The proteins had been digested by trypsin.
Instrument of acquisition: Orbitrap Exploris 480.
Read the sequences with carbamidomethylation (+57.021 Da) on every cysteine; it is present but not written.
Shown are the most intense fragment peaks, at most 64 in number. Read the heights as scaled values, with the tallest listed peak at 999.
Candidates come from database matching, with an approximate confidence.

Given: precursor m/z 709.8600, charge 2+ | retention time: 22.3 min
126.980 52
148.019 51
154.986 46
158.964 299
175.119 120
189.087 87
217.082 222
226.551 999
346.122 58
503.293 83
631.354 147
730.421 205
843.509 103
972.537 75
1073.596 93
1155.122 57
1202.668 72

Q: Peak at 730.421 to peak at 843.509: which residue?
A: The spacing of 113.088 matches leucine or isoleucine (L/I), whose residue mass is 113.084.

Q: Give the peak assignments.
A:
ion	m/z
y1 +R	175.119
y4 +AEK	503.293
y5 +Q	631.354
y6 +V	730.421
y7 +L	843.509
y8 +E	972.537
y9 +T	1073.596
b2 +SE	217.082
b3 +E	346.122
a2	189.087

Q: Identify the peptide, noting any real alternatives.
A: SEETELVQAEKR (near certain, 99%)

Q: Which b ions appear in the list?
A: b2 and b3.